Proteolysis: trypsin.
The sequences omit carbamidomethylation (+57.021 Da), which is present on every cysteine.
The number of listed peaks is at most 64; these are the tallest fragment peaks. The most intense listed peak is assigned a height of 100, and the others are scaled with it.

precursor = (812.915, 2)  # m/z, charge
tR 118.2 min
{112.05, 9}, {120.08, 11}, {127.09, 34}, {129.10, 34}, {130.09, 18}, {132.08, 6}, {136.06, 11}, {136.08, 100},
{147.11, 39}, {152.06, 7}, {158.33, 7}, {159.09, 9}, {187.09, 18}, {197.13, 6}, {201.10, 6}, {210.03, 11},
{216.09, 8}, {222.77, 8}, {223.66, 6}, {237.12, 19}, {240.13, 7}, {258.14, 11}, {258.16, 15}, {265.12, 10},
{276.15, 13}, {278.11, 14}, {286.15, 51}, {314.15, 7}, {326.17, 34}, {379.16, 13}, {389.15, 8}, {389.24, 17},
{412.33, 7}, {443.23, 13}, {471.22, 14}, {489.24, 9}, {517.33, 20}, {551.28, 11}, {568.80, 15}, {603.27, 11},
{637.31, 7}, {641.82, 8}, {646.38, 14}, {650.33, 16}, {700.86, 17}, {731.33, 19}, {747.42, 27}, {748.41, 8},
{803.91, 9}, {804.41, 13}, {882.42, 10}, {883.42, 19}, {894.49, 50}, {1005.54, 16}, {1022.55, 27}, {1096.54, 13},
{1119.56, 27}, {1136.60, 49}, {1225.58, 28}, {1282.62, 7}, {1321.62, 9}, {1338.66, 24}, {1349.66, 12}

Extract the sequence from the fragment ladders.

The precursor ion at m/z 812.915 carries charge 2+, so its neutral mass is 1623.815 Da.

y ladder as read from the C-terminus, with water plus a proton (19.018) as the base:
y1 147.11: +128.09 = K
y2 276.15: +129.04 = E
y3 389.24: +113.09 = L/I
y4 517.33: +128.09 = K
y5 646.38: +129.05 = E
y6 747.42: +101.04 = T
y7 894.49: +147.07 = F
y8 1022.55: +128.06 = Q
y9 1136.60: +114.05 = N
From the final y ion to the full peptide (MH+): 488.22 = residues left unassigned

Reading from the N-terminal end, the b series starts at a proton (1.007):
b? 326.17: +325.16 = residues left unassigned
b? 489.24: +163.07 = Y
b? 603.27: +114.03 = N
b? 731.33: +128.06 = Q
b? 1349.66: +618.33 = residues left unassigned
What remains between the final b ion and the whole peptide (MH+, less water)? 257.15 = maybe E + K, or R + T; order not shown

Reading, N- to C-terminus: <325.16>YNQFTEKLEK (unresolved stretches are given as masses). Each L may be isoleucine.

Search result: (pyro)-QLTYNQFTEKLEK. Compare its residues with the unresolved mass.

- (pyro)-QLT: calculated 325.164, observed 325.16
Total: 1623.814 Da calculated, 1623.815 Da from the precursor.

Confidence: secure
Explained peaks: {"F immonium": 120.08, "y1-H2O": 129.10, "y1-NH3": 130.09, "Y immonium": 136.08, "y1": 147.11, "a2": 197.13, "TY-CO internal": 237.12, "y2-H2O": 258.14, "TY internal": 265.12, "y2": 276.15, "YN internal": 278.11, "b3": 326.17, "TYN internal": 379.16, "y3": 389.24, "b4-H2O": 471.22, "b4": 489.24, "y4": 517.33, "y9^2": 568.80, "b5": 603.27, "y10-NH3^2": 641.82, "y5": 646.38, "y10^2": 650.33, "y11^2": 700.86, "b6": 731.33, "y6": 747.42, "p-H2O^2": 803.91, "p-H2O^2+i": 804.41, "y7": 894.49, "y8-NH3": 1005.54, "y8": 1022.55, "y9-NH3": 1119.56, "y9": 1136.60, "y10-NH3": 1282.62, "b11": 1349.66}